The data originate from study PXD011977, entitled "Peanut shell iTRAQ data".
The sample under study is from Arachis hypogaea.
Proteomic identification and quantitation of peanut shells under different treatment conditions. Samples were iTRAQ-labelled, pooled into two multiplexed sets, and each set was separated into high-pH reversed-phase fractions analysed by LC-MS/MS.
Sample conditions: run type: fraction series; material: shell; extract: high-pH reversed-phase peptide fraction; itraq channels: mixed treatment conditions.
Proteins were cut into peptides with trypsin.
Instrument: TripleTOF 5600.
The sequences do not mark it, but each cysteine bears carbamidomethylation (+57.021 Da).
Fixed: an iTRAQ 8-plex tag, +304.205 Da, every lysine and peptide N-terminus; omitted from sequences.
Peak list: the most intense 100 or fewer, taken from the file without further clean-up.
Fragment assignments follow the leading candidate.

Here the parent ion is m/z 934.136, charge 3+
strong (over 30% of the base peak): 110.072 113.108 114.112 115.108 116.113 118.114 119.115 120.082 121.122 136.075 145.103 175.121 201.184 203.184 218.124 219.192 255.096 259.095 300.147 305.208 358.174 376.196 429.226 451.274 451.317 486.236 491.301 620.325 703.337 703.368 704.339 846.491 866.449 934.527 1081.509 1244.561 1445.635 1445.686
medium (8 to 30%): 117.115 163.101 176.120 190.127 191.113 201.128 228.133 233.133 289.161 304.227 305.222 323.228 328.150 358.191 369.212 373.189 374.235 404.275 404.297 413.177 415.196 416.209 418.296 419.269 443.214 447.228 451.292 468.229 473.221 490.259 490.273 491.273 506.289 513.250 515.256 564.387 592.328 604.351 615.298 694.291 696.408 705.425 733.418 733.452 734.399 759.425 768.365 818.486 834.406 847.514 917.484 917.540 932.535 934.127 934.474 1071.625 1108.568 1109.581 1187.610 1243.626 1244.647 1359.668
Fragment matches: 175.121 y1 +R, 490.259 y4 +SLD, 1081.509 y9, 1244.561 y10 +Y, 1445.635 y12 +SN, 506.289 b2 +SN, 620.325 b3 +N, 733.418 b4 +I, 846.491 b5 +I, 1071.625 b7 +PQ, 592.328 a3, 934.127 p(3+), 110.072 immonium H, 136.075 immonium Y, 305.208 cleaved tag, 113.108 reporter ion, 114.112 reporter ion, 115.108 reporter ion, 116.113 reporter ion, 117.115 reporter ion, 118.114 reporter ion, 119.115 reporter ion, 121.122 reporter ion
Sequences that fit:
  SNNIIPQFHSNYTDLFDSLDR	very high, 99%
Elemental formula: C117[13C]7H186N33[15N]O40
Calculated mass: 2799.3771 Da
Intensity explained: 32%
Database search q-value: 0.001
From protein: Allene oxide synthase (Ahy_A08g037830, A0A445BS11)
Species: Arachis hypogaea
Precursor neutral mass: 2799.386 Da